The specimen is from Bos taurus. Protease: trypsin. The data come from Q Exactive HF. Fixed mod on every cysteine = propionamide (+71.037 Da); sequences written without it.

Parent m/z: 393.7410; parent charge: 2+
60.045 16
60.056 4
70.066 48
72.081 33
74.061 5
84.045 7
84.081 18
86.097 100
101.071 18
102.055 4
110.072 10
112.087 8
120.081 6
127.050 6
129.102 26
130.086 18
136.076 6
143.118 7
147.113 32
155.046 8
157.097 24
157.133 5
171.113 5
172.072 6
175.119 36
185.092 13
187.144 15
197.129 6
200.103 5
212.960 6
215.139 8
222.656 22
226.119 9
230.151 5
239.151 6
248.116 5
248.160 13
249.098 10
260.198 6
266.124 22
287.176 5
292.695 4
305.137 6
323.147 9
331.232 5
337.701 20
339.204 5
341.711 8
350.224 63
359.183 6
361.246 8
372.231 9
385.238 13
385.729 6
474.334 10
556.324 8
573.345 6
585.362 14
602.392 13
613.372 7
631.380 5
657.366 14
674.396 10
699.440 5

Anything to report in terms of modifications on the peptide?
None.

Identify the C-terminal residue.
Lysine, symbol K.

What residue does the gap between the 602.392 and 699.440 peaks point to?
Peak-to-peak difference 97.048; matches proline (P), residue mass 97.053.

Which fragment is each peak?
60.045 a1; 70.066 imm. P; 74.061 imm. T; 84.045 imm. Q-NH3; 84.081 imm. K-NH3; 86.097 imm. L/I; 101.071 imm. Q; 129.102 y1-H2O; 130.086 y1-NH3; 147.113 y1; 157.097 a2; 185.092 b2; 187.144 internal LT-CO; 197.129 internal LT-H2O; 215.139 internal LT; 226.119 internal PQ; 230.151 y2-H2O; 248.160 y2; 292.695 y5-H2O++; 339.204 internal PQI; 341.711 y6-NH3++; 350.224 y6++; 361.246 y3; 474.334 y4; 585.362 y5-NH3; 602.392 y5; 699.440 y6

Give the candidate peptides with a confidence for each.
* SPQILTK, very strong, 99%

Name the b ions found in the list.
b2.

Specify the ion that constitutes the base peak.
The m/z 86.097 peak is imm. L/I, meaning the immonium ion of leucine or isoleucine.

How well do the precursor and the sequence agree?
Taking 393.7396 as the calculated m/z, the error equals +3.5 ppm.